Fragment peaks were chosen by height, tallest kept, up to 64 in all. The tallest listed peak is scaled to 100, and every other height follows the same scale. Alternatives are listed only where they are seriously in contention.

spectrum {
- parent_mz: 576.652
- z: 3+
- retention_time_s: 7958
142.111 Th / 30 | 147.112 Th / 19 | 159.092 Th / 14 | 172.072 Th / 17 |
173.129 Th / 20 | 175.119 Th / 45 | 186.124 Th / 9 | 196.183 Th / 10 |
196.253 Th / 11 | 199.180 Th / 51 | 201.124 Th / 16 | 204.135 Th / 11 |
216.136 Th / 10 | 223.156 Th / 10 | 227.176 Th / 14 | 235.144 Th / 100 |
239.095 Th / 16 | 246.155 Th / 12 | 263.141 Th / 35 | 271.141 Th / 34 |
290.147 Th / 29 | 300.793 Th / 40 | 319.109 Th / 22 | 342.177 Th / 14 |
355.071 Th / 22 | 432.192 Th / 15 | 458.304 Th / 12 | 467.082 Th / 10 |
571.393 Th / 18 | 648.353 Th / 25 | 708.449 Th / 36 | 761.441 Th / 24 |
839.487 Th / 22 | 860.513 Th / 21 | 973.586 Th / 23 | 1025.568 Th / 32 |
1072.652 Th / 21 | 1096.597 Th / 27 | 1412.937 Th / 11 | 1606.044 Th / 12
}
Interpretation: VYVGNVAWMHILVAR
Conf.: 0.99
Modified residues: none | Elemental formula: C81H126N22O18S | Theoretical neutral mass: 1726.9341 Da | Bonds covered: 9 of 14 | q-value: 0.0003 | Source protein: 3 beta-hydroxysteroid dehydrogenase type 7 (Hsd3b7, O35048) | Protein's organism: Rattus norvegicus | Observed mass: 1726.934 Da
Identified fragments: 159.092 imm. W, 175.119 y1, 235.144 a2, 246.155 y2, 263.141 b2, 271.141 int(VGN), 342.177 int(GNVA), 458.304 y4, 571.393 y5, 708.449 y6, 839.487 y7, 1025.568 y8, 1096.597 y9
Another precursor seems to contribute: LLGNM[Oxidation]IVIVLGHHLGK [z=3] - 147.112 y1, 204.135 y2, 227.176 b2, 648.353 y6, 761.441 y7, 860.513 y8, 973.586 y9, 1072.652 y10

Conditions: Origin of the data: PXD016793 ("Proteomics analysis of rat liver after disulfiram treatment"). organism=Rattus norvegicus. Experimental condition: strain: Sprague-Dawley; material: liver; treatment: disulfiram; dose: 100 mg/kg body weight; medium: standard diet; time: 12 weeks. Protease for the digest: trypsin. Spectra were recorded on Q Exactive using HCD fragmentation.